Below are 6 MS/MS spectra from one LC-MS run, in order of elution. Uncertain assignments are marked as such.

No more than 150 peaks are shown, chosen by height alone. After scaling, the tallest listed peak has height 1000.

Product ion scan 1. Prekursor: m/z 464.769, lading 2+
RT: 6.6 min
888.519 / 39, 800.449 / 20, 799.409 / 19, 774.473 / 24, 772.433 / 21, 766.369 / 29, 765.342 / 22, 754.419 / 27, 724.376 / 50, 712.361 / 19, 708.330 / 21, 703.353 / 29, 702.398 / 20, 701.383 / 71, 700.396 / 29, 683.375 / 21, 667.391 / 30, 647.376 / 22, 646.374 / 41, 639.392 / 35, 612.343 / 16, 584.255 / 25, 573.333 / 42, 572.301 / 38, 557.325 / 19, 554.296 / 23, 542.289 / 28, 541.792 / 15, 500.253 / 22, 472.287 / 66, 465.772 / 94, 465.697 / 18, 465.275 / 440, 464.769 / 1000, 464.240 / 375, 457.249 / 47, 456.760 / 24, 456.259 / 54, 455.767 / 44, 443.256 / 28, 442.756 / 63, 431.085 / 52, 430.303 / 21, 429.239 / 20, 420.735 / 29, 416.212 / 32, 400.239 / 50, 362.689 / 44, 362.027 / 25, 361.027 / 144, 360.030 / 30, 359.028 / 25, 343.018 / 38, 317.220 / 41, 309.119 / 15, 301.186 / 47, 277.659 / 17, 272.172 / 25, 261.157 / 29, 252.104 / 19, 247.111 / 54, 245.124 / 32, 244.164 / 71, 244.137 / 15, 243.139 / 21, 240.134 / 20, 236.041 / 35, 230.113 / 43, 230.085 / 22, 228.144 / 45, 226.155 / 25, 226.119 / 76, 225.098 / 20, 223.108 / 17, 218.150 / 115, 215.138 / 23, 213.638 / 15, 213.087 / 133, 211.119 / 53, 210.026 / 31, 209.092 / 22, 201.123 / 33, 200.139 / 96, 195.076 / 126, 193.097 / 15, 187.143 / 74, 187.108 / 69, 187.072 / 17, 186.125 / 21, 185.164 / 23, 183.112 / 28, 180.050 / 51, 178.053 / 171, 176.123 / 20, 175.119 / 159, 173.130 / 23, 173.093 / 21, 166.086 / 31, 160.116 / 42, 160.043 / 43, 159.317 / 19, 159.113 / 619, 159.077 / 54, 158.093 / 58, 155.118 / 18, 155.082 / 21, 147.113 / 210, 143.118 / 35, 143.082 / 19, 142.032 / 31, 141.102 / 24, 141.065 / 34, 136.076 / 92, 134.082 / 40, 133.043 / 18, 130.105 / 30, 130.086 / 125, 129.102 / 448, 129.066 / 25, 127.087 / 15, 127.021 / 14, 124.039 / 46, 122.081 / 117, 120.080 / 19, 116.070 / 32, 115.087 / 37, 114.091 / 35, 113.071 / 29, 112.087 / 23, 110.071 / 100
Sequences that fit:
* ARQTPISR, fairly high, 85%
Monoisotopic mass: 927.5250 Da; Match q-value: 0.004
Interpreted peaks: 112.087 = Imm-R-NH3 | 158.093 = y1-NH3+ | 175.119 = y1+ | 176.123 = y1+ isotope | 211.119 = b2-NH3+ | 228.144 = b2+ | 244.137 = y2-H2O+ | 245.124 = y2-NH3+ | 277.659 = b5++ | 420.735 = y7-NH3++ | 455.767 = p-H2O++ | 456.259 = p-NH3++ | 456.760 = p-NH3++ isotope | 457.249 = b4+ | 464.769 = p++ | 465.275 = p++ isotope | 465.772 = p++ 2nd isotope | 472.287 = y4+ | 554.296 = b5+ | 573.333 = y5+ | 639.392 = a6+ | 667.391 = b6+ | 683.375 = y6-H2O+ | 701.383 = y6+ | 754.419 = b7+

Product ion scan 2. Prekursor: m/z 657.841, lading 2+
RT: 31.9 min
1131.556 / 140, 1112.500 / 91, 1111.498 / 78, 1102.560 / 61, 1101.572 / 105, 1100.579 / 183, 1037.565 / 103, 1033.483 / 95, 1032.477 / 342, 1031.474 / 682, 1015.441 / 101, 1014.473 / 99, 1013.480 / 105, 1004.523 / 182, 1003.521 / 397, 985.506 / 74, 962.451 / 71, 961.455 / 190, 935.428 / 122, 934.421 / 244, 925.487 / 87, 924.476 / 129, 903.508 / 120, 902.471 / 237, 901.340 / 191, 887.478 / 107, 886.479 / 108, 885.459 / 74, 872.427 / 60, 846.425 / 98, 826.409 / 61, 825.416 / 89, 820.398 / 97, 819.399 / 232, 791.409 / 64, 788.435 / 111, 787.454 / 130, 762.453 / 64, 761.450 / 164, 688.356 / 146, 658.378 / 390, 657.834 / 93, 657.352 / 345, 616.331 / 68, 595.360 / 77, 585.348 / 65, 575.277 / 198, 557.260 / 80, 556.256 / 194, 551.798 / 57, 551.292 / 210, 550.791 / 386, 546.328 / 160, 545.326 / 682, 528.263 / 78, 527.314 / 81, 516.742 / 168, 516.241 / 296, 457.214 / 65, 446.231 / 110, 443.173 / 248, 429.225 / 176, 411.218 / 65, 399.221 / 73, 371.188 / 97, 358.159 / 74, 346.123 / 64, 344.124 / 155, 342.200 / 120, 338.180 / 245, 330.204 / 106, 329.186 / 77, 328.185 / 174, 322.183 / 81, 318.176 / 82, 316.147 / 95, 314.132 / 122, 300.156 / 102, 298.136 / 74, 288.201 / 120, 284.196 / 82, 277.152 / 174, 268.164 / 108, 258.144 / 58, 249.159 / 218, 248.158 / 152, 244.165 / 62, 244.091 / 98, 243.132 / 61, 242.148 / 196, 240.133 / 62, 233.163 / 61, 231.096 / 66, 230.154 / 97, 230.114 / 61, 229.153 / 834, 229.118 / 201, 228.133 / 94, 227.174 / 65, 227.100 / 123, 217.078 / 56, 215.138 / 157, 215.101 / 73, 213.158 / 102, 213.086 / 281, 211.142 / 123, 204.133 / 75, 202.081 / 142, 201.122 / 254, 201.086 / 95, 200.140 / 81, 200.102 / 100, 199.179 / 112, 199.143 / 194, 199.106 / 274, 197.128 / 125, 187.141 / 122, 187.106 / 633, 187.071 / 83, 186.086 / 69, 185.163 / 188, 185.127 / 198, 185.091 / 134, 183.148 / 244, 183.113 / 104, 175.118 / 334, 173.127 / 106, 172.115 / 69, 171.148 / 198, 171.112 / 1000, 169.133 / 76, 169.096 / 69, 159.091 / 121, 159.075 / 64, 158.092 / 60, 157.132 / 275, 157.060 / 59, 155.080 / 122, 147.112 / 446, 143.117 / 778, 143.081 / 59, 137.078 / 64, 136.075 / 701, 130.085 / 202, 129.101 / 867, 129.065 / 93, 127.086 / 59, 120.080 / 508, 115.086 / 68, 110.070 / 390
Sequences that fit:
* DVPTDEIPSLTK, fairly high, 95%
Monoisotopic mass: 1313.6715 Da; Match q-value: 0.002
Interpreted peaks: 129.101 = y1-H2O+ | 130.085 = y1-NH3+ | 147.112 = y1+ | 187.106 = a2+ | 215.101 = b2+ | 248.158 = y2+ | 527.314 = y5-H2O+ | 545.326 = y5+ | 546.328 = y5+ isotope | 550.791 = y10++ | 551.292 = y10++ isotope | 551.798 = y10++ 2nd isotope | 657.834 = p++ | 787.454 = y7+ | 885.459 = y8-NH3+ | 902.471 = y8+ | 985.506 = y9-H2O+ | 1003.521 = y9+ | 1004.523 = y9+ isotope | 1100.579 = y10+

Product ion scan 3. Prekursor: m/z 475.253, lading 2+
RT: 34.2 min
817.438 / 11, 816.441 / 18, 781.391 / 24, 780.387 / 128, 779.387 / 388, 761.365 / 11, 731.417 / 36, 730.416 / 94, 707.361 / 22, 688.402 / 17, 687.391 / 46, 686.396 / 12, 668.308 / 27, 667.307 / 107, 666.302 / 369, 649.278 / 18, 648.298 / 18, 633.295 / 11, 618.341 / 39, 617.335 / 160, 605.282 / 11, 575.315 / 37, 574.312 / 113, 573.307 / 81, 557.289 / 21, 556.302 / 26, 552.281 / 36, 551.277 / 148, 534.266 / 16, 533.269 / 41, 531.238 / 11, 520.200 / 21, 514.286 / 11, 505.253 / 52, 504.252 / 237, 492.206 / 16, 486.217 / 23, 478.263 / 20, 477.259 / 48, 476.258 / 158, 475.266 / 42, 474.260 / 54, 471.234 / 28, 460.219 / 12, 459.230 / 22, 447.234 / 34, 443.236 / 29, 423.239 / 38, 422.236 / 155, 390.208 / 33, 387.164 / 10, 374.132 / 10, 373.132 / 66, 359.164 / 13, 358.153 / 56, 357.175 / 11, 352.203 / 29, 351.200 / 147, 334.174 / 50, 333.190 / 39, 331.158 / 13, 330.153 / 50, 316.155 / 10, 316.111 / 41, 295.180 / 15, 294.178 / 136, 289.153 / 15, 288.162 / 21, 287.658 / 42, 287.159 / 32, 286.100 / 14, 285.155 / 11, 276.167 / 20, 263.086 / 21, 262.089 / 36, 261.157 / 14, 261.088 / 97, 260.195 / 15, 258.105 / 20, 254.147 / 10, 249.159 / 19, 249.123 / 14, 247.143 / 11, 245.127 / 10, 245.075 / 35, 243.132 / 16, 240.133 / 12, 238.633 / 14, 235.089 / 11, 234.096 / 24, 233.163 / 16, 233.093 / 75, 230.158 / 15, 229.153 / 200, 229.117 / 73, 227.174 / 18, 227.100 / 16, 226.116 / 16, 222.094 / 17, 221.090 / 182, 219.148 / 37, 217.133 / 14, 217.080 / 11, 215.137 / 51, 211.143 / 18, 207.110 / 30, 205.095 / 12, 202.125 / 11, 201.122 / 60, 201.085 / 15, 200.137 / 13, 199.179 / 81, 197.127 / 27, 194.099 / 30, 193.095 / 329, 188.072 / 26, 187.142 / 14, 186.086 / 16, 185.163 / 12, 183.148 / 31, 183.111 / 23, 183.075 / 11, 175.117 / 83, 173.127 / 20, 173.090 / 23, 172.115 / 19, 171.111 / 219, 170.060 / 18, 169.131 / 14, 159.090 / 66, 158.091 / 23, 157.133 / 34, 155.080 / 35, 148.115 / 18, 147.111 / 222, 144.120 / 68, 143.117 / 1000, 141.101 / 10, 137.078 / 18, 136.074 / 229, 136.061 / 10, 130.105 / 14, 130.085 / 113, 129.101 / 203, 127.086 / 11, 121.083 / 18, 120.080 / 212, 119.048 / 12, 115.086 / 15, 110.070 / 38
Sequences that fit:
* GLLDEAGFK, high, 99%
Monoisotopic mass: 948.4916 Da; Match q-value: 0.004
Interpreted peaks: 120.080 = Imm-F | 121.083 = Imm-F isotope | 129.101 = y1-H2O+ | 130.085 = y1-NH3+ | 130.105 = y1-H2O+ isotope | 143.117 = a2+ | 144.120 = a2+ isotope | 147.111 = y1+ | 148.115 = y1+ isotope | 171.111 = b2+ | 172.115 = b2+ isotope | 173.090 = int(EA-CO) | 183.075 = int(EA-H2O) | 199.179 = int(LL-CO) | 201.085 = int(EA) | 201.122 = int(LD-CO) | 202.125 = int(LD-CO) isotope | 205.095 = int(GF) | 217.080 = int(DE-CO) | 227.174 = int(LL) | 229.117 = int(LD) | 245.075 = int(DE) | 258.105 = int(EAG) | 276.167 = y2-H2O+ | 294.178 = y2+ | 295.180 = y2+ isotope | 316.111 = int(DEA) | 334.174 = y3-NH3+ | 351.200 = y3+ | 352.203 = y3+ isotope | 373.132 = int(DEAG) | 374.132 = int(DEAG) isotope | 422.236 = y4+ | 423.239 = y4+ isotope | 533.269 = y5-H2O+ | 551.277 = y5+ | 552.281 = y5+ isotope | 648.298 = y6-H2O+ | 649.278 = y6-NH3+ | 666.302 = y6+ | 667.307 = y6+ isotope | 668.308 = y6+ 2nd isotope | 779.387 = y7+ | 780.387 = y7+ isotope | 781.391 = y7+ 2nd isotope
Apparently also in the isolation window: GYLIGGGWK, 2+, precursor 475.76. Ions: 221.090 = b2+ | 333.190 = y2+ | 390.208 = y3+ | 447.234 = y4+ | 504.252 = y5+ | 617.335 = y6+ | 730.416 = y7+

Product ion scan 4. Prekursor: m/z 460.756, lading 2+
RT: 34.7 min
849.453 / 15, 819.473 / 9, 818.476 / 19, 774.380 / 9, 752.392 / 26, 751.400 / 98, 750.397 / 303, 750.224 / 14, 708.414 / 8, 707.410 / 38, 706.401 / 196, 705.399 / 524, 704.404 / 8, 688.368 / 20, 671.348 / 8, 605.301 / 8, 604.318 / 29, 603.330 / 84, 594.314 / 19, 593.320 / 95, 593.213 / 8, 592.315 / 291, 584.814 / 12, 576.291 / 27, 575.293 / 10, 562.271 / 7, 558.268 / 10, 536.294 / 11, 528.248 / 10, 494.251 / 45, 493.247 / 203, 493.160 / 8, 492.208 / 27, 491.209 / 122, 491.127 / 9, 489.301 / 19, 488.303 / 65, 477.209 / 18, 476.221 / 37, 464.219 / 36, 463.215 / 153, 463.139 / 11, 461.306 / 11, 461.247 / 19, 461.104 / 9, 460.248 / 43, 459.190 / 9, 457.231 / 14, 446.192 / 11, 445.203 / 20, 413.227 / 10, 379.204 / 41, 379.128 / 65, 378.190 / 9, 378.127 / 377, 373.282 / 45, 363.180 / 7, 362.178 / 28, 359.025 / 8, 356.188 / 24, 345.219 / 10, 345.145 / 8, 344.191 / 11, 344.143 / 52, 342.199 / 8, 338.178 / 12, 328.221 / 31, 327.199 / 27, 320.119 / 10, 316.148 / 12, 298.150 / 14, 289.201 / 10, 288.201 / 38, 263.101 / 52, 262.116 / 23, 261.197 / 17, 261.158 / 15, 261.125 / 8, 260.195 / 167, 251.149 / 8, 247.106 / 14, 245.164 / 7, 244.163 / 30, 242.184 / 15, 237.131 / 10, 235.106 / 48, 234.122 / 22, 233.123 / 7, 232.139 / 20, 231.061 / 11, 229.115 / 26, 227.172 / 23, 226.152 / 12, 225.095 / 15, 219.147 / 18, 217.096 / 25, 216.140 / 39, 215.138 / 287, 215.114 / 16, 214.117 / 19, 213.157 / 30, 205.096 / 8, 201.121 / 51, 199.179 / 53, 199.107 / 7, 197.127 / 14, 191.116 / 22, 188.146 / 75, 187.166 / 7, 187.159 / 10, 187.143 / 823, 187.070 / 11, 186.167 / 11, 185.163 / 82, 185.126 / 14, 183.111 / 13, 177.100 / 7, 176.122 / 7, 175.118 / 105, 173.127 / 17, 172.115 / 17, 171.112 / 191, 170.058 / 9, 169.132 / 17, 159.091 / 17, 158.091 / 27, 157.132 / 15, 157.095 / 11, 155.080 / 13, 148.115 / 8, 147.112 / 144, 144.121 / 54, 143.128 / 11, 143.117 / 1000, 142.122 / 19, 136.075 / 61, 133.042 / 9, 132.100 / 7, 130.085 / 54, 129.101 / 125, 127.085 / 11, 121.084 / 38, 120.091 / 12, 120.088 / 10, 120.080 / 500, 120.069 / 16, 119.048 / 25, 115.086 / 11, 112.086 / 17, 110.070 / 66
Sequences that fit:
* AVFDDIIK, fairly high, 95%
Monoisotopic mass: 919.5015 Da; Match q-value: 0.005
Interpreted peaks: 120.080 = Imm-F | 121.084 = Imm-F isotope | 129.101 = y1-H2O+ | 130.085 = y1-NH3+ | 143.117 = a2+ | 144.121 = a2+ isotope | 147.112 = y1+ | 148.115 = y1+ isotope | 171.112 = b2+ | 172.115 = b2+ isotope | 242.184 = y2-H2O+ | 260.195 = y2+ | 261.197 = y2+ isotope | 342.199 = int(DII) | 344.143 = int(DDI) | 345.145 = int(DDI) isotope | 373.282 = y3+ | 378.127 = int(FDD) | 379.128 = int(FDD) isotope | 488.303 = y4+ | 491.209 = int(FDDI) | 492.208 = int(FDDI) isotope | 603.330 = y5+ | 750.397 = y6+ | 751.400 = y6+ isotope

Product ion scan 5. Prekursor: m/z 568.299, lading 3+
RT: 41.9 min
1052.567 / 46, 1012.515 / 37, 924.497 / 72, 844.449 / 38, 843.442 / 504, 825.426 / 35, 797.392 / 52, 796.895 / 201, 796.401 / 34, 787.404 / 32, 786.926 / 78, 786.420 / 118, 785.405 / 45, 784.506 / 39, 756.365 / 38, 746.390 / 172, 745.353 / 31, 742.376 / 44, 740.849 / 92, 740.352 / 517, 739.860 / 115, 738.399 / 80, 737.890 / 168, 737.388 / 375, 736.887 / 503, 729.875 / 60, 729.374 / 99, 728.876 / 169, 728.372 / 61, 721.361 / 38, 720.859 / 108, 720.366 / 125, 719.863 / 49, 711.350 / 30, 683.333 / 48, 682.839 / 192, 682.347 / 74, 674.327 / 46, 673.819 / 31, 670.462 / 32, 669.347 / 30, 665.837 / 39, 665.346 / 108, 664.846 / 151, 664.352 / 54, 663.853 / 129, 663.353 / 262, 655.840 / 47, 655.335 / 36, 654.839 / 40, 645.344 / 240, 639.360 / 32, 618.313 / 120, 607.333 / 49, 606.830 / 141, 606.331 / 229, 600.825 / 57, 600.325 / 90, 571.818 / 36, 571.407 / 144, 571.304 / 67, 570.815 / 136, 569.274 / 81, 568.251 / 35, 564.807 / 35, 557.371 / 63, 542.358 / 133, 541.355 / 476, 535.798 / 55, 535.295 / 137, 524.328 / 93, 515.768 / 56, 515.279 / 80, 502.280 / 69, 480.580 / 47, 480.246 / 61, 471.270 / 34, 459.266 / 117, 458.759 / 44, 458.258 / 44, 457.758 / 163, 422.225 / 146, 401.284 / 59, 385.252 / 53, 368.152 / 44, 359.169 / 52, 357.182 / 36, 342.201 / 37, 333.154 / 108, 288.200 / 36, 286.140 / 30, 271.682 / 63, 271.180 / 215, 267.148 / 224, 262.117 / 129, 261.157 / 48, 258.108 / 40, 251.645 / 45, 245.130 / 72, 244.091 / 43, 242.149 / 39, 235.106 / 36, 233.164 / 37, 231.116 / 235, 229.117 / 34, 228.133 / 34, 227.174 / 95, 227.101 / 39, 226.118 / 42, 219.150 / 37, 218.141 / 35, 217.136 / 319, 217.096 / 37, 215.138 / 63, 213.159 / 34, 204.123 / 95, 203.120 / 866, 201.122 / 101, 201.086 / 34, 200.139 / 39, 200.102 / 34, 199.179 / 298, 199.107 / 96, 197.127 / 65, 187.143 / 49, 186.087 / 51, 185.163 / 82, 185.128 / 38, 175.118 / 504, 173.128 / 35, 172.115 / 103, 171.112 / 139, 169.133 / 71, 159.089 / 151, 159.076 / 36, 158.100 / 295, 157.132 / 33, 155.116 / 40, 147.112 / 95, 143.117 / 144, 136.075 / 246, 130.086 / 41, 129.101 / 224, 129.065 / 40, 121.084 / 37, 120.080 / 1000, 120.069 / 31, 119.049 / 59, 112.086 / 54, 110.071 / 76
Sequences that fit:
* MVFNAAGAWVDPIRR, high, 99%
Monoisotopic mass: 1701.8773 Da; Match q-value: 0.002
Interpreted peaks: 112.086 = Imm-R-NH3 | 120.080 = Imm-F | 121.084 = Imm-F isotope | 159.089 = Imm-W | 175.118 = y1+ | 200.102 = int(AAG) | 203.120 = a2+ | 204.123 = a2+ isotope | 231.116 = b2+ | 271.180 = y4++ | 271.682 = y4++ isotope | 333.154 = int(FNA) | 471.270 = y7++ | 524.328 = y4-NH3+ | 535.295 = y9++ | 535.798 = y9++ isotope | 541.355 = y4+ | 542.358 = y4+ isotope | 570.815 = y10++ | 606.331 = y11++ | 606.830 = y11++ isotope | 607.333 = y11++ 2nd isotope | 639.360 = y5-NH3+ | 654.839 = y12-NH3++ | 655.335 = y12-NH3++ isotope | 655.840 = y12-NH3++ 2nd isotope | 663.353 = y12++ | 663.853 = y12++ isotope | 664.352 = y12++ 2nd isotope | 728.372 = y13-NH3++ | 736.887 = y13++ | 737.388 = y13++ isotope | 737.890 = y13++ 2nd isotope | 756.365 = b14-NH3++ | 786.420 = y14++ | 786.926 = y14++ isotope | 924.497 = y7-NH3+ | 1052.567 = y9-NH3+

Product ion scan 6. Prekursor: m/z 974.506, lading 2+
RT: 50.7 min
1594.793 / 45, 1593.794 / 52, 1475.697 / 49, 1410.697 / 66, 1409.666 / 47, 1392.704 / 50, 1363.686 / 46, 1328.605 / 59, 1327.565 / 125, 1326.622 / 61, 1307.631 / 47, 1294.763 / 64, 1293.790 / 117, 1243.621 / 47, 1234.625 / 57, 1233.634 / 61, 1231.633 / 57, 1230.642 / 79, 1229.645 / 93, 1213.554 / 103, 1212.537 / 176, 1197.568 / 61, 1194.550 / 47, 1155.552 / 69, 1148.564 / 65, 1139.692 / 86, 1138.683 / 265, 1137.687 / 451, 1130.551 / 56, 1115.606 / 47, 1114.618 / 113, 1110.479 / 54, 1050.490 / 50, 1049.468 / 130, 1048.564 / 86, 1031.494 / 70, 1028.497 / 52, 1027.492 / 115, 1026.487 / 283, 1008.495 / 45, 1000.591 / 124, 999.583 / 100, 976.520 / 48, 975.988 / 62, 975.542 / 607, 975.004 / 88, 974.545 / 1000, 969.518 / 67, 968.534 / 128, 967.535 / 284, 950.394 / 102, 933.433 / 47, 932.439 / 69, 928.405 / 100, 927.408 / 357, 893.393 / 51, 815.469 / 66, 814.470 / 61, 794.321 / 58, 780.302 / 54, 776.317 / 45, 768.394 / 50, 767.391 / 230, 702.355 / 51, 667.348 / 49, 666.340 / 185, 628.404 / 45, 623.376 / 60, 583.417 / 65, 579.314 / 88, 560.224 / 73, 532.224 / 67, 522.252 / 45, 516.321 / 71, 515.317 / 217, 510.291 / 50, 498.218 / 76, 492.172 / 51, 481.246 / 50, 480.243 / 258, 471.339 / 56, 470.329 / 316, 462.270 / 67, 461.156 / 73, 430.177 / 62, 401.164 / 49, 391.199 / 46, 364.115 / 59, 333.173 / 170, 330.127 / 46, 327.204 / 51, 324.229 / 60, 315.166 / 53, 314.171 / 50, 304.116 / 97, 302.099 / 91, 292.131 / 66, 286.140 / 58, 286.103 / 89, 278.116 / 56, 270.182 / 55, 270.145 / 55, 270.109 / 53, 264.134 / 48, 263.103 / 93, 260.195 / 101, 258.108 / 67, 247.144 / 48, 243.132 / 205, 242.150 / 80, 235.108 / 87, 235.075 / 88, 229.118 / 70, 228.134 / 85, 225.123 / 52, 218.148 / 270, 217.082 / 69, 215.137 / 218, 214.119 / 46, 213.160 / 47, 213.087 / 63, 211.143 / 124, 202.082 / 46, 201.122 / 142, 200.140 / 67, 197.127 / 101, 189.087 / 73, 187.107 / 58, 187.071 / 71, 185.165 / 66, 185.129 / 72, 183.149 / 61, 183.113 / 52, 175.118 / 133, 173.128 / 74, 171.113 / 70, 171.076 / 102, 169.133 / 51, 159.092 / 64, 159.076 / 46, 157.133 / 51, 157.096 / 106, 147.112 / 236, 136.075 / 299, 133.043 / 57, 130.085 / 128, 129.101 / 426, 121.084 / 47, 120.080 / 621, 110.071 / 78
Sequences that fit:
* M[Oxidation]SEQYGVPLLGELPLSAK, medium, 70%
Interpreted peaks: 129.101 = y1-H2O+ | 130.085 = y1-NH3+ | 136.075 = Imm-Y | 147.112 = y1+ | 171.076 = b2-CH4SO+ | 200.140 = y2-H2O+ | 201.122 = y2-NH3+ | 218.148 = y2+ | 235.075 = b2+ | 364.115 = b3+ | 492.172 = b4+ | 515.317 = y5+ | 516.321 = y5+ isotope | 628.404 = y6+ | 814.470 = y8+ | 1137.687 = y11+ | 1138.683 = y11+ isotope | 1139.692 = y11+ 2nd isotope | 1293.790 = y13+
Apparently also in the isolation window: GVLGYTEDDVVSTDFNGEVC[Carbamidomethyl]TSVFDAK, 3+, precursor 975.44. Ions: 157.096 = b2+ | 270.182 = b3+ | 327.204 = b4+ | 333.173 = y3+ | 480.243 = y4+ | 579.314 = y5+ | 666.340 = y6+ | 767.391 = y7+ | 1026.487 = y9+

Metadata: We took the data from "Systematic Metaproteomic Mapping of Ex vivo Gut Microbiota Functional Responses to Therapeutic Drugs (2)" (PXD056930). Sample details: organism: human gut metagenome; material: feces (ex vivo cultured gut microbiota). Digestion of the proteins employed trypsin. The spectra come from Orbitrap Exploris 480, and fragmentation was by HCD.